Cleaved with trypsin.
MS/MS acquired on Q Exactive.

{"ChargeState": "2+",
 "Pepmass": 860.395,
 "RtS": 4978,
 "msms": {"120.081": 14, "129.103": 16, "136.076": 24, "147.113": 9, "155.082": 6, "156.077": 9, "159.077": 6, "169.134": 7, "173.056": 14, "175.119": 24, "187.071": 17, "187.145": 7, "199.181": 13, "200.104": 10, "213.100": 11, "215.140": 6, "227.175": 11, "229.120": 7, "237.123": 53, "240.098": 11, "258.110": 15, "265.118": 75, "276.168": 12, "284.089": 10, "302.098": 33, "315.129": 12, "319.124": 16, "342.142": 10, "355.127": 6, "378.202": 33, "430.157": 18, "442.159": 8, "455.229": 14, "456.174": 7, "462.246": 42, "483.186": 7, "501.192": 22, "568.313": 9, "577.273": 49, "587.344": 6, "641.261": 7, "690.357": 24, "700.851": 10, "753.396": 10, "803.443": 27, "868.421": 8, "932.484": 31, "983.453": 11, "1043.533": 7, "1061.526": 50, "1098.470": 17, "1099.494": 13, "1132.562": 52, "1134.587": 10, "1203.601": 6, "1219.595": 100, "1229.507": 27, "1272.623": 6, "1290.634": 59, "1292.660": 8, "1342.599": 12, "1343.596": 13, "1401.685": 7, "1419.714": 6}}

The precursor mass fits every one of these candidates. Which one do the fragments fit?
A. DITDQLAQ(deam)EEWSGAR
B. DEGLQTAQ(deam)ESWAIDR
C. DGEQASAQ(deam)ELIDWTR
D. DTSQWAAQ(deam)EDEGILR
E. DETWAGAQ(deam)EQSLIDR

C

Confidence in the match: 0.99
Interpreted peaks: internal-AS 159.077 | b2 173.056 | y1 175.119 | internal-GE 187.071 | internal-LI-CO 199.181 | internal-QA 200.104 | internal-LI 227.175 | internal-ID 229.120 | internal-EQ-H2O 240.098 | internal-EQ 258.110 | y2 276.168 | b3-H2O 284.089 | b3 302.098 | internal-GEQ 315.129 | b4 430.157 | y3 462.246 | b5-H2O 483.186 | b5 501.192 | y4 577.273 | y5 690.357 | y12-H2O++ 700.851 | y6 803.443 | y7 932.484 | y8 1061.526 | y9 1132.562 | y10 1219.595 | y11-H2O 1272.623 | y11 1290.634